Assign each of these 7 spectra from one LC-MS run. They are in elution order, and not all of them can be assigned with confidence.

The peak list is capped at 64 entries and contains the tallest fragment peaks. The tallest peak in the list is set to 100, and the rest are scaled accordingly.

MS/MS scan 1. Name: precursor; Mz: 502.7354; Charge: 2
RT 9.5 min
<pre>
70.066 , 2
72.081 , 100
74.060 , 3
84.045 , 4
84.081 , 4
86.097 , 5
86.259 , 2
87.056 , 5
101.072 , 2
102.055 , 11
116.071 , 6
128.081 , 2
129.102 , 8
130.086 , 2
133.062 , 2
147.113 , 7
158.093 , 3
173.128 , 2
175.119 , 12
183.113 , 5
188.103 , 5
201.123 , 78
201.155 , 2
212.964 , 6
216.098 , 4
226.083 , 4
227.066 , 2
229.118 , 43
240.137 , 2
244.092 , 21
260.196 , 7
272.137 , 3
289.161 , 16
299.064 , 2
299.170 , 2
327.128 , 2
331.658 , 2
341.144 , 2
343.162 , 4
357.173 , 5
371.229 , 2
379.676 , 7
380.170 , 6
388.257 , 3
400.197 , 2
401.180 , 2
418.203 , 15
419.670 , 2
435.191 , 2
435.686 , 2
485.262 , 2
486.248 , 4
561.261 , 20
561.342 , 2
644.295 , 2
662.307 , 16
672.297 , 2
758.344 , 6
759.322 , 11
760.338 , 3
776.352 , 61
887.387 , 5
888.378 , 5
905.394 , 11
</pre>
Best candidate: VENTE[Methyl]ENR
Posterior probability: 90%
Runners-up: none close
PTMs: methylation on E5
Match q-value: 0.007
Order not fixed by the main ion series: none
Explained peaks: Imm-V at 72.081; a2 at 201.123; y6 at 776.352; b2 at 229.118; int EN at 244.092; y4 at 561.261; y5 at 662.307; y2 at 289.161; y3 at 418.203; y1 at 175.119; y6-NH3 at 759.322; y7 at 905.394; Imm-E at 102.055; y6-H2O 2+ at 379.676; y6-H2O at 758.344; y6-NH3 2+ at 380.170; Imm-N at 87.056; y7-H2O at 887.387; int NT-CO at 188.103; Imm-E-H2O at 84.045; int NT at 216.098; b3 at 343.162; int EN-H2O at 226.083; y2-NH3 at 272.137; y1-NH3 at 158.093; Imm-T at 74.060; y3-NH3 at 401.180; y5 2+ at 331.658; y3-H2O at 400.197; y5-H2O at 644.295

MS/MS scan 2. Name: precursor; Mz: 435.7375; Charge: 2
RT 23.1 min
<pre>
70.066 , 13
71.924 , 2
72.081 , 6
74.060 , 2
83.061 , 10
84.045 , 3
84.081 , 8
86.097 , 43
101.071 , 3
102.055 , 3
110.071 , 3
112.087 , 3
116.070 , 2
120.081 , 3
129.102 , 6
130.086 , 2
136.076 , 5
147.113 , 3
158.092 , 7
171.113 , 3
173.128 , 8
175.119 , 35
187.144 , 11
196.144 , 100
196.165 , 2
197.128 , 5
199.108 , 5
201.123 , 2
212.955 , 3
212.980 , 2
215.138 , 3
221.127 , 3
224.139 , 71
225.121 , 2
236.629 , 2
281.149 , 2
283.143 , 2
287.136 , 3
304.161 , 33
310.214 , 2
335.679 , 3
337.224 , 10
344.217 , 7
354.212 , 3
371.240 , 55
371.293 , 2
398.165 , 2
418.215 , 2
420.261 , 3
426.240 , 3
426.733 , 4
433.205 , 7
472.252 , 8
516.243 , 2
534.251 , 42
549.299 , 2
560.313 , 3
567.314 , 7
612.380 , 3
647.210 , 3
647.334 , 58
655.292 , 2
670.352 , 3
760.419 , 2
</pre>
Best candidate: unassigned

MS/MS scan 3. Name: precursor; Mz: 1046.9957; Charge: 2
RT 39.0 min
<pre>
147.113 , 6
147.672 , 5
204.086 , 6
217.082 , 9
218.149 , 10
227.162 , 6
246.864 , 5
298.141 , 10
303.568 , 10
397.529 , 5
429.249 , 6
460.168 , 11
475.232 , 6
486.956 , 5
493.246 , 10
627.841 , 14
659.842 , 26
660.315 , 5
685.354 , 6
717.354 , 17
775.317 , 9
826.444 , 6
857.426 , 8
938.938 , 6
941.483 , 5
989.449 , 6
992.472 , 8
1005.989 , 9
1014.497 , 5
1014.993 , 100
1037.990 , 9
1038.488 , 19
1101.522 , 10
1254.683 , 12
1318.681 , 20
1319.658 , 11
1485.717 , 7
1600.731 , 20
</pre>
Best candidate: DTVTQDN[Deamidated]GIRPSSLDQM[Oxidation]AK
Posterior probability: 90%
Runners-up: none close
PTMs: deamidation on N7 and oxidation on M17
Order not fixed by the main ion series: D1-T2, V3-D6, G8-R10, P11-L14, Q16-M17
Explained peaks: parent-CH4SO 2+ at 1014.993; y12 2+ at 659.842; b15 at 1600.731; y12 at 1318.681; parent-NH3 2+ at 1038.488; y13 2+ at 717.354; y12-CH4SO 2+ at 627.841; y12-CH4SO at 1254.683; int TQDN[Deamidated] at 460.168; b3-H2O at 298.141; y2 at 218.149; y4 at 493.246; b10 at 1101.522; b7 at 775.317; b2 at 217.082; parent-H2O 2+ at 1037.990; y9 at 992.472; b14 at 1485.717; y4-CH4SO at 429.249; y4-H2O at 475.232; y13-CH4SO 2+ at 685.354; y1 at 147.113

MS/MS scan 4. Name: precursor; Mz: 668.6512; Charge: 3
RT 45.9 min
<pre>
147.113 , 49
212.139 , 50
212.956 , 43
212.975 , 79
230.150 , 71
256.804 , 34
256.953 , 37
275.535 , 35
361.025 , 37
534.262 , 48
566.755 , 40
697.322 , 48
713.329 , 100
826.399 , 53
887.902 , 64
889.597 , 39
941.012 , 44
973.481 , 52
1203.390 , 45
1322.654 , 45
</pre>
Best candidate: TKPADEEM[Oxidation]LFIYSH[Oxidation]YK
Posterior probability: 30%
Runners-up: none of these (70%)
Explained peaks: y5 at 713.329; b2 at 230.150; y14 2+ at 887.902; y6 at 826.399; y7 at 973.481; b2-H2O at 212.139; y1 at 147.113

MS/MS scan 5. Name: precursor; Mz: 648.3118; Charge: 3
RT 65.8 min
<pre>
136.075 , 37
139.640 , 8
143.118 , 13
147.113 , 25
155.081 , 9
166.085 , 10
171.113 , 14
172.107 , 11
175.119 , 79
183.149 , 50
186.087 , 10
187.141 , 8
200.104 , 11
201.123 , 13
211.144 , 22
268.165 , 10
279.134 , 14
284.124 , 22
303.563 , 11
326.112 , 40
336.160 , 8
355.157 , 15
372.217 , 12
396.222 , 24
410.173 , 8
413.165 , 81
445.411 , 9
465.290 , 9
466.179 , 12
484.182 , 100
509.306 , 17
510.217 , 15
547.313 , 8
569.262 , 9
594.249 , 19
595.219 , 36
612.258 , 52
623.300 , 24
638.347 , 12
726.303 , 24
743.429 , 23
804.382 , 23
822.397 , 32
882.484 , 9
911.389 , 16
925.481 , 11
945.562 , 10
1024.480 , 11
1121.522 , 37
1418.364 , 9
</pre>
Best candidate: QAPGEEPIPLGQLEASC[Trioxidation]R
Posterior probability: 90%
Runners-up: none close
PTMs: trioxidation on C17
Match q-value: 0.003
Order not fixed by the main ion series: Q1-A2, P3-E6, P7-I8, G11-Q12, L13-E14, A15-S16
Explained peaks: y4 at 484.182; int PGEE at 413.165; y1 at 175.119; b6 at 612.258; int PI-CO at 183.149; y2 at 326.112; y10 at 1121.522; y5-H2O at 595.219; b8 at 822.397; int PGEEPI at 623.300; int PLGQ at 396.222; y6 at 726.303; b8-H2O at 804.382; int PI at 211.144; int PGE at 284.124; b6-H2O at 594.249; int PLGQL at 509.306; y8 at 911.389; int PGEEP at 510.217; int LG at 171.113; int LG-CO at 143.118; int PLGQLE at 638.347; a2 at 172.107; b2 at 200.104; y9 at 1024.480; int PLG at 268.165; int GQ at 186.087; int PG at 155.081

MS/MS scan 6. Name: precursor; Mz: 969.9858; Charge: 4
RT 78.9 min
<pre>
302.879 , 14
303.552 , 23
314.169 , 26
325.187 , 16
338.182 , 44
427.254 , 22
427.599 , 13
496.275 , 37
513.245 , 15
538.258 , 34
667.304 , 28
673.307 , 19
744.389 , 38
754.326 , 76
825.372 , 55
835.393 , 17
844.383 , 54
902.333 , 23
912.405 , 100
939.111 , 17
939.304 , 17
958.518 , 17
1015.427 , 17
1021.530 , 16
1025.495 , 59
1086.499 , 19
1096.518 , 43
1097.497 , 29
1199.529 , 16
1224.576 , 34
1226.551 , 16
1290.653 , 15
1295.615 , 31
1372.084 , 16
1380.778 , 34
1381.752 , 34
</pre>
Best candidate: ALELSLAETKPQVPSSQEEEDLALAQALSASEAEYR at M+3
Posterior probability: 45%
Runners-up: ALELSLAETKPQ[Deamidated]VPSSQEEEDLALAQALSASEAEYR at M+2 (30%); ALELSLAETKPQVPSSQ[Deamidated]EEEDLALAQALSASEAEYR at M+2 (10%)
A deamidated peptide is hard to tell from a heavier isotope of the unmodified one.
Explained peaks for the leading candidate: y8 at 912.405; y6 at 754.326; y9 at 1025.495; y7 at 825.372; y2 at 338.182; y10 at 1096.518; b5-H2O at 496.275; b13 at 1380.778; y4 at 538.258; y11 at 1224.576; y12 at 1295.615; y5 at 667.304; b3 at 314.169; b4 at 427.254; int PQV at 325.187; y9 2+ at 513.245

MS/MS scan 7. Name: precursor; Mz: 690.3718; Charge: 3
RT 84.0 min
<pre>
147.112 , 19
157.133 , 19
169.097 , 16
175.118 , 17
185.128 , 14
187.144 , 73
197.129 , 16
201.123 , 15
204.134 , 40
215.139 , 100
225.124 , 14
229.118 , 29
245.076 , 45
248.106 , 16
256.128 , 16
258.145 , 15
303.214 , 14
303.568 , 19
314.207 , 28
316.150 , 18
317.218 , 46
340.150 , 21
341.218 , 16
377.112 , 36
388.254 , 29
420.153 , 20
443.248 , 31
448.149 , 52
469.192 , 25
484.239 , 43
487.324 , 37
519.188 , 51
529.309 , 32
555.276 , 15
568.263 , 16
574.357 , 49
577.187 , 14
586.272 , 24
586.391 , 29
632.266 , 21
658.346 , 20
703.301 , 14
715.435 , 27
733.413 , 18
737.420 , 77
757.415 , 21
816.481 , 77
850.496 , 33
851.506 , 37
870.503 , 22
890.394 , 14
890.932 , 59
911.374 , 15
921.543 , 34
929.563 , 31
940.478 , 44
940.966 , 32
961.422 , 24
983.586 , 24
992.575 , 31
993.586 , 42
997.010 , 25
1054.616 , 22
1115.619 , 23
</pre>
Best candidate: Q[Deamidated]LDEVPASIDALTEVVAAVK
Posterior probability: 98%
Runners-up: none close
PTMs: deamidation on Q1
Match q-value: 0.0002
Order not fixed by the main ion series: Q1-V5, P6-I9, D10-A11, A18-V19
Explained peaks: a2 at 215.139; y8 at 816.481; y3 at 317.218; int PASID at 484.239; y5 at 487.324; y9 at 929.563; int LTEV at 443.248; y4 at 388.254; y6 at 586.391; y7 at 715.435; b4-H2O at 469.192; y10-NH3 at 983.586; b5 at 586.272; y11 at 1115.619; b3-H2O at 340.150; y1 at 147.112; y15-H2O 2+ at 733.413; int SID at 316.150; b5-H2O at 568.263; int PAS at 256.128; int VVAA at 341.218; int PASIDA at 555.276; b2-H2O at 225.124

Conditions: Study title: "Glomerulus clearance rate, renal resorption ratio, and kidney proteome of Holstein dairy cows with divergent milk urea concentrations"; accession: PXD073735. The sample derives from Bos taurus. Experimental condition: strain: German Holstein; material: kidney cortex and medulla; medium: total mixed ration, 15% crude protein. Peptides were produced with trypsin as the protease. For these measurements the instrument was Q Exactive HF.